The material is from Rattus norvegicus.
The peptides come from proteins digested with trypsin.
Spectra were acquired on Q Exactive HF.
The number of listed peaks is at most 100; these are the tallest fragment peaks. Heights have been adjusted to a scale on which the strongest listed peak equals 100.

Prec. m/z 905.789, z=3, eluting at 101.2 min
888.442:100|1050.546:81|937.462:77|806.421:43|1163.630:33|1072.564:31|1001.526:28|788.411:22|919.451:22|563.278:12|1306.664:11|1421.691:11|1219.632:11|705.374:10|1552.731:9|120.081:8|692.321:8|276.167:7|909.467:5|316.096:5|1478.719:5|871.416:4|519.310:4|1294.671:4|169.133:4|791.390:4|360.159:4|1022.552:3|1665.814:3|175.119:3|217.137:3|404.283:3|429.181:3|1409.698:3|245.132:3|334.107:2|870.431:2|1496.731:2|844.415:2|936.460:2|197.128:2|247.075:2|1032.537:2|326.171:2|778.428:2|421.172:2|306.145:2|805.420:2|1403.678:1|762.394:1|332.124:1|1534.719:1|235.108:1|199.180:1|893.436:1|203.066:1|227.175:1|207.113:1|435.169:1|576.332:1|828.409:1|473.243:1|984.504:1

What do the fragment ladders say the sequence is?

Neutral precursor mass: 2714.345 Da, from m/z 905.789 at charge 3+.

y ions: C-terminus first, starting mass water plus a proton (19.018):
y1 175.119: +156.101 = R
y2 276.167: +101.048 = T
y(n) 563.278: +287.111 = possibly T + W (order not shown)
y(n) 692.321: +129.043 = E
y(n) 791.390: +99.069 = V
y(n) 888.442: +97.052 = P
y(n) 1001.526: +113.084 = L/I
y(n) 1072.564: +71.038 = A
y(n) 1219.632: +147.068 = F
y(n) 1306.664: +87.032 = S
y(n) 1421.691: +115.027 = D
y(n) 1552.731: +131.040 = M
y(n) 1665.814: +113.083 = L/I
Difference between MH+ and the last y ion: 1049.54 = a gap, left open

Starting from a proton (1.007), the b series reads from the N-terminus:
b1 404.283: +403.276 = V with the terminal +304.21
b2 519.310: +115.027 = D
b3 576.332: +57.022 = G
b4 705.374: +129.042 = E
b5 806.421: +101.047 = T
b6 937.462: +131.041 = M
b7 1050.546: +113.084 = L/I
b8 1163.630: +113.084 = L/I
b9 1294.671: +131.041 = M
b10 1409.698: +115.027 = D
b11 1496.731: +87.033 = S

These steps get as far as [+304.2071]-VDGETMLLMDSFALPVE(287.111 Da)TR, leaving the gaps open. I and L are not distinguished.

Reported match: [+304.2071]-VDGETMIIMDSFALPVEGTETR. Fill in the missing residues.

287.111: GTE, 287.112 by calculation
Its calculated mass is 2714.347 Da, and the precursor gives 2714.345.

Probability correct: 99%
Fragment matches:
120.08 → immonium F
169.13 → int(PV-CO)
175.12 → y1
197.13 → int(PV)
199.18 → int(II-CO)
203.07 → int(DS)
207.11 → int(SF-CO)
217.14 → int(MI-CO)
227.18 → int(II)
235.11 → int(SF)
245.13 → int(MI)
247.08 → int(MD)
276.17 → y2
306.15 → int(SFA)
316.10 → int(MDS-H2O)
326.17 → int(PVE)
334.11 → int(MDS)
360.16 → int(IMD)
404.28 → b1
421.17 → int(DSFA)
473.24 → int(IIMD)
519.31 → b2
563.28 → y5
576.33 → b3
692.32 → y6
705.37 → b4
778.43 → a5
788.41 → b5-H2O
791.39 → y7
806.42 → b5
870.43 → y8-H2O
871.42 → y8-NH3
888.44 → y8
909.47 → a6
919.45 → b6-H2O
937.46 → b6
984.50 → y9-NH3
1001.53 → y9
1022.55 → a7
1032.54 → b7-H2O
1050.55 → b7
1072.56 → y10
1163.63 → b8
1219.63 → y11
1294.67 → b9
1306.66 → y12
1403.68 → y13-H2O
1409.70 → b10
1421.69 → y13
1478.72 → b11-H2O
1496.73 → b11
1534.72 → y14-H2O
1552.73 → y14
1665.81 → y15